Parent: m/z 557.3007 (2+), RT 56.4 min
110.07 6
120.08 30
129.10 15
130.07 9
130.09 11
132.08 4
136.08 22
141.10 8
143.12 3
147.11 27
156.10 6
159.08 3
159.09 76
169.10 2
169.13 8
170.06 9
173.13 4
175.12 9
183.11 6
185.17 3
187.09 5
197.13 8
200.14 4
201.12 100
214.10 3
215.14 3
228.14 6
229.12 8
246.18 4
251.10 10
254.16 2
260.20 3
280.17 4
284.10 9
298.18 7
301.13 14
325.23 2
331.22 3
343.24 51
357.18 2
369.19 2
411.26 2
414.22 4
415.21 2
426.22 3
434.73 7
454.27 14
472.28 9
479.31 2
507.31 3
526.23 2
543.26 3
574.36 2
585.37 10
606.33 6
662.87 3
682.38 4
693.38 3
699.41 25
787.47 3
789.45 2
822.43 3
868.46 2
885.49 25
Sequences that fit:
1) DIWNIEPVK	near certain
Mods: none | Theoretical neutral mass: 1112.5866 Da | Precursor mass error: +0.2 ppm | Backbone bonds with an ion: 7 of 8
Identified fragments: 129.10 y1-H2O+; 130.09 y1-NH3+; 147.11 y1+; 159.09 imm. W; 169.13 PV-CO internal; 197.13 PV internal; 200.14 NI-CO internal; 201.12 a2+; 228.14 NI internal; 229.12 b2+; 246.18 y2+; 301.13 WN internal; 325.23 y3-H2O+; 343.24 y3+; 357.18 NIE internal; 414.22 IWN internal; 434.73 y7-NH3++; 454.27 y4-H2O+; 472.28 y4+; 543.26 WNIE internal; 585.37 y5+; 682.38 y6-NH3+; 699.41 y6+; 868.46 y7-NH3+; 885.49 y7+

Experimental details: The proteins were cleaved with trypsin. Dissociation method: HCD.